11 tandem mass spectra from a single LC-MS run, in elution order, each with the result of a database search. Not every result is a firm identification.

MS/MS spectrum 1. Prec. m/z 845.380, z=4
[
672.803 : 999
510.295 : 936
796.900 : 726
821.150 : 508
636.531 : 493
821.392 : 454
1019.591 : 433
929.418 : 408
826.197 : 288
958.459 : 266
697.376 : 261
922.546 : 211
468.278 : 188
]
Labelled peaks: 697.376 -> y6, 922.546 -> y8 +PK, 1019.591 -> y9 +P, 510.295 -> y9²⁺, 468.278 -> y4-NH3
Call: S[+79.9663]LENETLNKEEDC[+57.0215]HS[+79.9663]PTSKPPKPDQPLK, probability 0.20; or SLENETLNKEEDC[+57.0215]HS[+79.9663]PTS[+79.9663]KPPKPDQPLK, probability 0.10; or SLENET[+79.9663]LNKEEDC[+57.0215]HS[+79.9663]PTSKPPKPDQPLK, probability 0.10; or SLENETLNKEEDC[+57.0215]HS[+79.9663]PT[+79.9663]SKPPKPDQPLK, probability 0.05
Precursor neutral mass: 3377.491 Da

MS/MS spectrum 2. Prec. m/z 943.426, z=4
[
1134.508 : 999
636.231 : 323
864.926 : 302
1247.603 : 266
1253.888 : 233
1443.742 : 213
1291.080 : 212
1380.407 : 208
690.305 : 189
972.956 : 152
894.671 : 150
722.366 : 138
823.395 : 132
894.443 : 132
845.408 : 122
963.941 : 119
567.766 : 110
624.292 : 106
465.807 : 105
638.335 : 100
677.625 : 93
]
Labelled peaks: 690.305 -> y6, 1134.508 -> y11, 567.766 -> y11²⁺, 1247.603 -> y12 +I, 624.292 -> y12²⁺, 1443.742 -> y14 +PV, 722.366 -> y14²⁺, 864.926 -> y17²⁺ +PST, 638.335 -> b5, 845.408 -> b7-NH3, 972.956 -> b20-H3PO4²⁺
Call: KTS[+79.9663]IKSHMSGS[+79.9663]PGPGGSNTAPSTPVIGGSDKPGMEEK, probability 0.10; or KTSIKSHMSGS[+79.9663]PGPGGS[+79.9663]NTAPSTPVIGGSDKPGMEEK, probability 0.05; or KTSIKS[+79.9663]HMSGS[+79.9663]PGPGGSNTAPSTPVIGGSDKPGMEEK, probability 0.05; or KTSIKSHMS[+79.9663]GS[+79.9663]PGPGGSNTAPSTPVIGGSDKPGMEEK, probability 0.05
Precursor neutral mass: 3769.675 Da

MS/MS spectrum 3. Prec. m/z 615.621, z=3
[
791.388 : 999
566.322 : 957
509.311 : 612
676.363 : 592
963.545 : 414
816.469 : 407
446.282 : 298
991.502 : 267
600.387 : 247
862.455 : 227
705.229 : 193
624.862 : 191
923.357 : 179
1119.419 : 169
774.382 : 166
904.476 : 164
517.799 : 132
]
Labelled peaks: 676.363 -> y6, 791.388 -> y7 +D, 904.476 -> y8 +I, 991.502 -> y9 +S, 923.357 -> b9-H2O
Call: RGSGDTS[+79.9663]ISIDTEASIR, probability 0.35; or RGS[+79.9663]GDTSISIDTEASIR, probability 0.25; or RGSGDT[+79.9663]SISIDTEASIR, probability 0.25; or RGSGDTSIS[+79.9663]IDTEASIR, probability 0.05
From protein: Leucine-rich repeat flightless-interacting protein 1 (LRRFIP1, Q32MZ4)
Precursor neutral mass: 1843.841 Da

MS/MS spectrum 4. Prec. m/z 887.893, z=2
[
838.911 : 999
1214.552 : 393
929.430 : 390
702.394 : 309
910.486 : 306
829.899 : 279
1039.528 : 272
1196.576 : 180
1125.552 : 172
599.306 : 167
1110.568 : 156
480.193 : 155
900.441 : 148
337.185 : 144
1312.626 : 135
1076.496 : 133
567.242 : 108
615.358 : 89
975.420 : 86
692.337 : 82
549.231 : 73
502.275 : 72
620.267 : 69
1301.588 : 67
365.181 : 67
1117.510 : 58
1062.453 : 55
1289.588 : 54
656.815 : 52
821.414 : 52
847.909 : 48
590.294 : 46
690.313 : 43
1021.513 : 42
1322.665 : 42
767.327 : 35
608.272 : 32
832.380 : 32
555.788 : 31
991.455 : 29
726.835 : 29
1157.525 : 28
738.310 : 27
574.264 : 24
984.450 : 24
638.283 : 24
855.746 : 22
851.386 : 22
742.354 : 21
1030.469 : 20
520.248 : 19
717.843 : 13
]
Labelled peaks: 502.275 -> y4, 615.358 -> y5 +L, 702.394 -> y6 +S, 910.486 -> y8 +AH, 1039.528 -> y9 +E, 1110.568 -> y10 +A, 555.788 -> y10²⁺, 599.306 -> y11²⁺ +S, 1312.626 -> y12 +D, 656.815 -> y12²⁺, 692.337 -> y13²⁺ +A, 832.380 -> y15²⁺ +LS[+79.9663], 1021.513 -> y9-H2O, 590.294 -> y11-H2O²⁺, 365.181 -> b4-H3PO4, 567.242 -> b6-H3PO4, 638.283 -> b7-H3PO4, 767.327 -> b8-H3PO4, 975.420 -> b10-H3PO4, 1062.453 -> b11-H3PO4, 1289.588 -> b13-H3PO4, 838.911 -> prec-H3PO4²⁺
Call: [-17.0265]-QLS[+79.9663]ADSAEAHSLNVNR, probability 0.99
Formula: C69H112N23O30P
Explained intensity: 54%
Bonds covered: 10 of 15
From protein: Serine/threonine-protein kinase SIK3 (SIK3, Q9Y2K2)
Precursor neutral mass: 1773.771 Da
Order not fixed by the main ion series: L2-S3, A9-H10, N13-R16

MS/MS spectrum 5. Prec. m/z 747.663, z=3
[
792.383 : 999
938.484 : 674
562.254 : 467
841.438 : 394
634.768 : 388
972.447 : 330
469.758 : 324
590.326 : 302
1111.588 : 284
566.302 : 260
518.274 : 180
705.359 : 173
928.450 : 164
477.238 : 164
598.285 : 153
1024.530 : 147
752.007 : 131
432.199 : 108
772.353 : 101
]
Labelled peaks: 477.238 -> y4, 590.326 -> y5 +L, 705.359 -> y6 +D, 792.383 -> y7 +S, 972.447 -> b11
Call: LSPPSSSAASSYS[+79.9663]FSDLNSTR, probability 0.35; or LSPPSSSAASSY[+79.9663]SFSDLNSTR, probability 0.20; or LS[+79.9663]PPSSSAASSYSFSDLNSTR, probability 0.15; or LSPPSSSAASS[+79.9663]YSFSDLNSTR, probability 0.05
Precursor neutral mass: 2239.967 Da

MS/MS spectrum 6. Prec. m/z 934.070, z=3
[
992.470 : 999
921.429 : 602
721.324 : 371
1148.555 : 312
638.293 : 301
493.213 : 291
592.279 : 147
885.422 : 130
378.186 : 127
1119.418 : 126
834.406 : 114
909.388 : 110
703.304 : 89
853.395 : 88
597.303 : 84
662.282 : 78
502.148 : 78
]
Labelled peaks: 378.186 -> y3 +C[+57.0215]AK, 493.213 -> y4 +D, 592.279 -> y5 +V, 721.324 -> y6 +E, 834.406 -> y7 +L, 921.429 -> y8 +S, 992.470 -> y9 +A, 1148.555 -> y11 +GV, 703.304 -> y6-H2O, 638.293 -> y13-NH3²⁺
Call: AGGYYLEEDTLS[+79.9663]EGSGVASLEVDC[+57.0215]AK, probability 0.40; or AGGYYLEEDTLSEGS[+79.9663]GVASLEVDC[+57.0215]AK, probability 0.20; or AGGYYLEEDT[+79.9663]LSEGSGVASLEVDC[+57.0215]AK, probability 0.15; or AGGYY[+79.9663]LEEDTLSEGSGVASLEVDC[+57.0215]AK, probability 0.05
From protein: Rho GTPase-activating protein 30 (ARHGAP30, Q7Z6I6)
Precursor neutral mass: 2799.188 Da

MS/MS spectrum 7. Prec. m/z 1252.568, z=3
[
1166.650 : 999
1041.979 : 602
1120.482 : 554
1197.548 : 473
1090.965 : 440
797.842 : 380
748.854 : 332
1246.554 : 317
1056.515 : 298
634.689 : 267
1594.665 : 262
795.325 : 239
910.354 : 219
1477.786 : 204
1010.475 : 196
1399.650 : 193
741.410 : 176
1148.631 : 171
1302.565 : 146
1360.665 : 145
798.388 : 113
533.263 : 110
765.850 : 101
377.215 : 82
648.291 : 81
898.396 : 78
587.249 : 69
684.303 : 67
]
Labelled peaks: 533.263 -> y4, 648.291 -> y5 +D, 795.325 -> y6 +M[+15.9949], 910.354 -> y7 +D, 1120.482 -> y9 +PI, 1594.665 -> y13, 797.842 -> y13²⁺, 741.410 -> b7, 1166.650 -> b11, 1477.786 -> b14 +PDV, 1399.650 -> y12-H3PO4, 748.854 -> y13-H3PO4²⁺, 1090.965 -> y19-H3PO4²⁺, 1148.631 -> b11-H2O, 1246.554 -> prec-H2O³⁺
Call: LAALKDEPQTVPDVPSFGES[+79.9663]PPLS[+79.9663]PIDM[+15.9949]DTQER, probability 0.55; or LAALKDEPQTVPDVPS[+79.9663]FGESPPLS[+79.9663]PIDM[+15.9949]DTQER, probability 0.35
From protein: Transcription factor JunD (JUND, P17535)
Precursor neutral mass: 3754.682 Da

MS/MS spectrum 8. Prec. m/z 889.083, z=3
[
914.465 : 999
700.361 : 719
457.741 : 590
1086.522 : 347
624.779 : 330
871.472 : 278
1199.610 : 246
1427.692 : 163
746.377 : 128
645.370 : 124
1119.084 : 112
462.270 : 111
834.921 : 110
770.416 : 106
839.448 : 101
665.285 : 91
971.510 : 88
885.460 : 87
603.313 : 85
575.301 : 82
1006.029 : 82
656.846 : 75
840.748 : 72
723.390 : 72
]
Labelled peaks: 645.370 -> y6, 914.465 -> y9 +PGD, 457.741 -> y9²⁺, 1086.522 -> y11 +GD, 1199.610 -> y12 +L, 656.846 -> y13²⁺ +I, 1427.692 -> y14 +D, 834.921 -> y16²⁺ +LQ, 885.460 -> y17²⁺ +T, 1006.029 -> y19²⁺ +LQ, 1119.084 -> y21²⁺ +PE
Call: SSSS[+79.9663]PELQTLQDILGDPGDKADVGR, probability 0.55; or SS[+79.9663]SSPELQTLQDILGDPGDKADVGR, probability 0.15; or SSS[+79.9663]SPELQTLQDILGDPGDKADVGR, probability 0.10; or S[+79.9663]SSSPELQTLQDILGDPGDKADVGR, probability 0.10
From protein: Tuberin (TSC2, P49815)
Precursor neutral mass: 2664.227 Da

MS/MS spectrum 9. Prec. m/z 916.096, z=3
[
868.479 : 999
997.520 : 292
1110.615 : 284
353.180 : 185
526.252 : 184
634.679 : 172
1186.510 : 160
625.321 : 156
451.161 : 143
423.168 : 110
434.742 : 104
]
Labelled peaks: 868.479 -> y8, 434.742 -> y8²⁺, 997.520 -> y9 +E, 1110.615 -> y10 +L, 451.161 -> b4, 353.180 -> b4-H3PO4, 526.252 -> internal-PVVDD, 625.321 -> internal-PVVDDV
Call: SS[+79.9663]PVPEMLEESQELLEPVVDDVPK, probability 0.50; or S[+79.9663]SPVPEMLEESQELLEPVVDDVPK, probability 0.10
Precursor neutral mass: 2745.266 Da

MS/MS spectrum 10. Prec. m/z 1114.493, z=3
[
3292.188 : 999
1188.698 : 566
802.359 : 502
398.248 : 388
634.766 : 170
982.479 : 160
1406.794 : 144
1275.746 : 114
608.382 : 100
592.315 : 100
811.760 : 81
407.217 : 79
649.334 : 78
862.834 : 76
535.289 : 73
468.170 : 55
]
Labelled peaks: 398.248 -> y4, 608.382 -> y6 +PL, 1188.698 -> y11, 1275.746 -> y12 +S, 1406.794 -> y13 +M, 811.760 -> b13²⁺, 862.834 -> b15-H3PO4²⁺
Call: LDS[+79.9663]ETES[+79.9663]DHDDAFLSIMSPEIQLPLPPGK, probability 0.35; or LDSET[+79.9663]ES[+79.9663]DHDDAFLSIMSPEIQLPLPPGK, probability 0.20; or LDS[+79.9663]ET[+79.9663]ESDHDDAFLSIMSPEIQLPLPPGK, probability 0.20; or LDS[+79.9663]ETESDHDDAFLS[+79.9663]IMSPEIQLPLPPGK, probability 0.05
Precursor neutral mass: 3340.457 Da

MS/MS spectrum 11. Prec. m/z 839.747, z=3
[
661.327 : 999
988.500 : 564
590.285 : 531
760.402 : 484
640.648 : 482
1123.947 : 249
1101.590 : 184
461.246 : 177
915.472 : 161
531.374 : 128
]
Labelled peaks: 461.246 -> y4, 590.285 -> y5 +E, 661.327 -> y6 +A, 760.402 -> y7 +V, 988.500 -> y9 +DL, 1101.590 -> y10 +L
Call: S[+79.9663]ASLLS[+79.9663]LQTELLLDLVAEAQSR, probability 0.20; or SAS[+79.9663]LLS[+79.9663]LQTELLLDLVAEAQSR, probability 0.20; or S[+79.9663]AS[+79.9663]LLSLQTELLLDLVAEAQSR, probability 0.20; or SASLLS[+79.9663]LQT[+79.9663]ELLLDLVAEAQSR, probability 0.10
Precursor neutral mass: 2516.219 Da

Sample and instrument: Source organism: Homo sapiens. Cells lysed in urea buffer, digested with trypsin beads, desalted on C18 plus carbon tips, phosphopeptides enriched with TiO2; label-free LC-MS/MS on a Q Exactive. Sample details: strain: MV4-11; material: acute myeloid leukaemia cell line cells; health: acute myeloid leukaemia; treatment: cytarabine; dose: 2 µM; time: 24 h; extract: phosphopeptide enrichment (TiO2). The enzyme used for digestion was trypsin. Acquisition was done on Q Exactive.